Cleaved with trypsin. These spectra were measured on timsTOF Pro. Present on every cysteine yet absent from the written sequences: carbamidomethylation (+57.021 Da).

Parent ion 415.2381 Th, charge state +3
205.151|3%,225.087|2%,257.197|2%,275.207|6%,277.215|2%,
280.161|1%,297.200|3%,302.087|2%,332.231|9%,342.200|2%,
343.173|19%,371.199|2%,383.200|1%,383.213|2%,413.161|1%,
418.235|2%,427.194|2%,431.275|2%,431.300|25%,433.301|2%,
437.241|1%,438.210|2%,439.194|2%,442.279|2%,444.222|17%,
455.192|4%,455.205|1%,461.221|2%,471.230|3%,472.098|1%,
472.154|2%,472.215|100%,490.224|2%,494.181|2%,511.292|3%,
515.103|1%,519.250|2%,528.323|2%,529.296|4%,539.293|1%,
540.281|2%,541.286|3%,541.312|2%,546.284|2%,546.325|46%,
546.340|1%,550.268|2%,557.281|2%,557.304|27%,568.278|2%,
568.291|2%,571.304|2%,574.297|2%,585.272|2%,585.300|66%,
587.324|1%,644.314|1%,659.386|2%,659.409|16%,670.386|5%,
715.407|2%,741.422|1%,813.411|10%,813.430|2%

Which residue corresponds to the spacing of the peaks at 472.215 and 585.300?
The residue matching the gap of 113.085 is leucine or isoleucine (L/I), residue mass 113.084.

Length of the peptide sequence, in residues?
11 amino acid residues.

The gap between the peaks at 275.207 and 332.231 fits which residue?
A difference of 57.024 is observed; it matches glycine (G), residue mass 57.021.

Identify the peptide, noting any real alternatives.
RADELIDVGKK
Confidence in the match: 99%

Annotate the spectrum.
y2-18: 257.197
y2: 275.207
y3: 332.231
int LID: 342.200
b3: 343.173
y4: 431.300
a4: 444.222
b4-17: 455.192
b4: 472.215
y5-17: 529.296
y5: 546.325
a5: 557.304
b5-17: 568.278
b5: 585.300
y6: 659.409
b7: 813.411

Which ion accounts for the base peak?
The peak at m/z 472.215 is assigned to b4, which represents the first 4 residues (RADE), charge 1+.

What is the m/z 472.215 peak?
The m/z 472.215 peak is b4, meaning the first 4 residues (RADE), charge 1+.